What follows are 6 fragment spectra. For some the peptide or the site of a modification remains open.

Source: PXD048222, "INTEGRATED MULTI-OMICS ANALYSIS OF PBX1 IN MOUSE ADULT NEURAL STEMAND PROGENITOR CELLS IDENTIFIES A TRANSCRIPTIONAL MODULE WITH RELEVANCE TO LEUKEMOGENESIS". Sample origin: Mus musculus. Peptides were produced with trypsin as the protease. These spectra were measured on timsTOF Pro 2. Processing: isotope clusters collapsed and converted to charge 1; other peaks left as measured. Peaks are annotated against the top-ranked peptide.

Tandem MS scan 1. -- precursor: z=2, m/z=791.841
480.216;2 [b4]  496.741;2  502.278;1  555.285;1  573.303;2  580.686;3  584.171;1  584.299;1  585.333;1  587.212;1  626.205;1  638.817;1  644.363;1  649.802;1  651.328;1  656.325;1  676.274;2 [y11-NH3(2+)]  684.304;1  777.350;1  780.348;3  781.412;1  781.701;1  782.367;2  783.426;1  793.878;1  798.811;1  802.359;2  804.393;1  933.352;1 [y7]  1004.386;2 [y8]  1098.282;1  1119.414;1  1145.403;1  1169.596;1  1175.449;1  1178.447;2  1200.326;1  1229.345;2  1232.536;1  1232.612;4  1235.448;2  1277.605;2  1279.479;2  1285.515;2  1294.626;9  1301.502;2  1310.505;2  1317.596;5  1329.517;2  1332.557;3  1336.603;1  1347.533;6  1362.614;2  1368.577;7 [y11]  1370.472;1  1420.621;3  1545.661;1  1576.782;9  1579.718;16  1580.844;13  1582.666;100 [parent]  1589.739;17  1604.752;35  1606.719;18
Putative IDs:
1. DVHQVAC[+57.0215]YSC[+57.0215]TSR | good

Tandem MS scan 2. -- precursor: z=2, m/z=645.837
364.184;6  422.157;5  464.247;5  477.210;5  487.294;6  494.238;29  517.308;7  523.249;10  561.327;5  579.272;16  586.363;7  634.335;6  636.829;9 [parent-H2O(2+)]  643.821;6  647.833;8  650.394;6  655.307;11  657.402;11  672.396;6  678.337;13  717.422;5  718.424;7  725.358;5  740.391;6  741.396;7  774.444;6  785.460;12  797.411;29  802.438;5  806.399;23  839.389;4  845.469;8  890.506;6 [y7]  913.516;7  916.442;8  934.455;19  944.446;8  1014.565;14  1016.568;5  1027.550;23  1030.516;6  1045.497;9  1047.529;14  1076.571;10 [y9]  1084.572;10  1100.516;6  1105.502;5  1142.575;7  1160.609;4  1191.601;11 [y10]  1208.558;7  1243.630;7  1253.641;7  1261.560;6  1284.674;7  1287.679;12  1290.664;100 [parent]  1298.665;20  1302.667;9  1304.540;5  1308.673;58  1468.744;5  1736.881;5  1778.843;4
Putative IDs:
1. VDGEYDLKVPR | good

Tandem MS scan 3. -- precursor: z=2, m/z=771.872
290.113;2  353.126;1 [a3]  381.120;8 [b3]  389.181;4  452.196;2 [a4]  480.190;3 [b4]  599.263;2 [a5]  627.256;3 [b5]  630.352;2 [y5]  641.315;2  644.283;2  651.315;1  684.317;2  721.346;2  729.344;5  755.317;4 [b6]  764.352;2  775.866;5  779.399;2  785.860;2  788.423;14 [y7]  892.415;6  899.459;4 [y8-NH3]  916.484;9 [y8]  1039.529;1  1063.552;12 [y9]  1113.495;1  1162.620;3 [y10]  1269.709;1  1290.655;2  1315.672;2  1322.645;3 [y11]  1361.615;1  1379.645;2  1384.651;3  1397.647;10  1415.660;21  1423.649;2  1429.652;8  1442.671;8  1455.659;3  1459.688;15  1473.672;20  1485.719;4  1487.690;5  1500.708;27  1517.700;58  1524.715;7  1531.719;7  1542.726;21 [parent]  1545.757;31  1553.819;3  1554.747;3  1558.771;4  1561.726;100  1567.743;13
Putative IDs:
1. YGC[+57.0215]VFQGTNQQIK | good

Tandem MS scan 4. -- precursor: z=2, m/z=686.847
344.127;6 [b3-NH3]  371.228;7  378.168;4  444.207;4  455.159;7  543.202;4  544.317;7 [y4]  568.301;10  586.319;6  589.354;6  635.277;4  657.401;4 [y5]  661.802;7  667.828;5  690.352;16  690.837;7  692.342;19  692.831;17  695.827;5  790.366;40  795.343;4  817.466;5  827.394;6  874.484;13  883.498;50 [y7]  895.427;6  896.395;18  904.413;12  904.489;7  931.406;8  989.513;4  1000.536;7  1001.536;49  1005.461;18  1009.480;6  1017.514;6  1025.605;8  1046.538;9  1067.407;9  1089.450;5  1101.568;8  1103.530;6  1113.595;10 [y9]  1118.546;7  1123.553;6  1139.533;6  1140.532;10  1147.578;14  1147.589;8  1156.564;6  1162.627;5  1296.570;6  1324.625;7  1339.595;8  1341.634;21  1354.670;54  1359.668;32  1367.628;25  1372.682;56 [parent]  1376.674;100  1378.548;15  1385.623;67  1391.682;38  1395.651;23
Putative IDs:
1. QMTEPELQQLR | good

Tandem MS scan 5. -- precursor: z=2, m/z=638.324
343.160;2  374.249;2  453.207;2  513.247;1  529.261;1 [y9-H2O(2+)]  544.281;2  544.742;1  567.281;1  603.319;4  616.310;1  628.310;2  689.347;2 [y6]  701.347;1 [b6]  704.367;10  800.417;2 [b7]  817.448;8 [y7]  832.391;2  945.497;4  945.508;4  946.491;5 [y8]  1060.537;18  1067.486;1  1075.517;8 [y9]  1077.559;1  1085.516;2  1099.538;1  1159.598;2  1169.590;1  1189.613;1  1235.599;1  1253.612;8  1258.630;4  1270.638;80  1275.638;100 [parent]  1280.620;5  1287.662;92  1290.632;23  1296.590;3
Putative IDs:
1. SLEEKNVEAEK | good

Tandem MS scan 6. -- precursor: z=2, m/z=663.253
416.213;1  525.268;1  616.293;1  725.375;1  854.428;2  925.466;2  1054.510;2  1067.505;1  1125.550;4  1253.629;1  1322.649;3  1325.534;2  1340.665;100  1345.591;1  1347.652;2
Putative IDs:
1. GYSYDDSM[+15.9949]ESR | tentative